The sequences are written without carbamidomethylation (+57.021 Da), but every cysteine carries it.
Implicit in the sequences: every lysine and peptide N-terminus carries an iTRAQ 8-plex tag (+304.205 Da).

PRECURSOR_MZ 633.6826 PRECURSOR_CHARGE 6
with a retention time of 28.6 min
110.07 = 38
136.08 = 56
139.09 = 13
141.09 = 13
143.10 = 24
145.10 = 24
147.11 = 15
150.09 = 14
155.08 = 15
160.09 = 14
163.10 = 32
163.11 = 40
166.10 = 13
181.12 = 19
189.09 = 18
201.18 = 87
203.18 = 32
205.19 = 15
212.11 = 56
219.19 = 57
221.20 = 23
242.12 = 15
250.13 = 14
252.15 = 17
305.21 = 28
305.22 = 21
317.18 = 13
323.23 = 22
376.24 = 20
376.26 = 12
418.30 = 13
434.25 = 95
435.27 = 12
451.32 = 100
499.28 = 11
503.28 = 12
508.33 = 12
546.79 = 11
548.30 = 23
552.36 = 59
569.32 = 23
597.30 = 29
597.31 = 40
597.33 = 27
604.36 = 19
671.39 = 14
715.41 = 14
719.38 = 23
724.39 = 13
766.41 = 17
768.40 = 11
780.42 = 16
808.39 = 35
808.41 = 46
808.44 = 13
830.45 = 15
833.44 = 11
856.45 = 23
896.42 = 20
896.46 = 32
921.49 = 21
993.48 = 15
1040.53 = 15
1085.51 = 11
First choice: ALN[Deamidated]DHHVLLEGTLLKPNMVTPGSDSPK
Conf.: long shot
Measured neutral mass: 3796.052 Da
Annotated peaks:
| m/z | ion |
|---|---|
| 305.21 | cleaved tag |
| 376.24 | b1 |
| 451.32 | y1 |
| 546.79 | b7^2+ |
| 604.36 | b3 |
| 719.38 | b4 |
| 724.39 | b10^2+ |
| 856.45 | b5 |
| 993.48 | b6 |

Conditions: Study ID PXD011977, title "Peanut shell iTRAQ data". Species sampled: Arachis hypogaea. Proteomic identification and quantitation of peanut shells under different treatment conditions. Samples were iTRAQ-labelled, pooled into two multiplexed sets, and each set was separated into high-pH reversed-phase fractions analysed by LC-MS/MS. Recorded for this sample: run type: fraction series; material: shell; extract: high-pH reversed-phase peptide fraction; itraq channels: mixed treatment conditions. Proteolytic enzyme: trypsin. Data were collected on TripleTOF 5600.